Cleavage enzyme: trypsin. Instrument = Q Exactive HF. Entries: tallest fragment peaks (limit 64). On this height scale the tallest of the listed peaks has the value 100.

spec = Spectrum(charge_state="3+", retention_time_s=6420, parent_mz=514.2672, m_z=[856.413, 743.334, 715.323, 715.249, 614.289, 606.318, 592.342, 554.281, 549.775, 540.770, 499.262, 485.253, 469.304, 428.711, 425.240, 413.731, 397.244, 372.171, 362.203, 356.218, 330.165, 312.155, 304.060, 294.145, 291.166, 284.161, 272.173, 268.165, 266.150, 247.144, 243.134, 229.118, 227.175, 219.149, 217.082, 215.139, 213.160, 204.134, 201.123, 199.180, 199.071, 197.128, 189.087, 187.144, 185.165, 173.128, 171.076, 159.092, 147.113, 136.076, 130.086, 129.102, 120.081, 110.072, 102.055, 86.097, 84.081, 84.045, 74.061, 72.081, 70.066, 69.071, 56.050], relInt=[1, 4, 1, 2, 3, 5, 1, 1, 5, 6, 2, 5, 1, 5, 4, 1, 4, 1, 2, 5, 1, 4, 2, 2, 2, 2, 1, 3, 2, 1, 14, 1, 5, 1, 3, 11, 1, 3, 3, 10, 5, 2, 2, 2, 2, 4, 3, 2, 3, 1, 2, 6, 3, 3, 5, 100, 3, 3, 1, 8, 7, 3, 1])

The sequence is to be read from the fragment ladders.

Precursor m/z = 514.2672, charge = 3+, neutral mass = 1539.780 Da.

y series, read from the C-terminus, starting from water plus a proton (19.018):
y1 147.113: +128.095 = K
y2 204.134: +57.021 = G
y3 291.166: +87.032 = S
y4 362.203: +71.037 = A
y5 499.262: +137.059 = H
y6 614.289: +115.027 = D
y7 743.334: +129.045 = E
y8 856.413: +113.079 = L/I
Gap from the last y ion to MH+: 684.37 = a stretch of undetermined residues

b ions read from the N-terminal end; the starting point is a proton (1.007):
b2 217.082: +216.075 = possibly D + T, or E + S
b3 330.165: +113.083 = L/I

Between the cleavages of b 330.165 and y 856.413, by the precursor mass: 355.22 = a stretch of undetermined residues

Together the steps give [216.075 Da]L[355.22 Da]LEDHASGK, with each open stretch written as its mass. Leu and Ile weigh the same, so both are written L.

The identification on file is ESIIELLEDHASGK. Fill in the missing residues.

Gap 216.075 -> ES (216.075)
Gap 355.22 -> IEL (355.211)
The peptide's calculated mass is 1539.778 Da.

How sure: very strong, 99%
Identified fragments: y1++ = 74.06; immonium E-H2O = 84.05; immonium K-NH3 = 84.08; immonium L/I = 86.10; a1+ = 102.06; immonium H = 110.07; y1-H2O+ = 129.10; y1-NH3+ = 130.09; y1+ = 147.11; int(SI-CO) = 173.13; a2+ = 189.09; b2-H2O+ = 199.07; int(II-CO) = 199.18; int(SI) = 201.12; y2+ = 204.13; int(IE-CO) = 215.14; b2+ = 217.08; int(II) = 227.18; int(IE) = 243.13; y3+ = 291.17; b3-H2O+ = 312.16; b3+ = 330.17; int(IIE) = 356.22; y4+ = 362.20; y7++ = 372.17; b4-H2O+ = 425.24; y8++ = 428.71; int(IIEL) = 469.30; y9++ = 485.25; y5+ = 499.26; y10-H2O++ = 540.77; y10++ = 549.78; b5-H2O+ = 554.28; y11++ = 606.32; y6+ = 614.29; y7+ = 743.33; y8+ = 856.41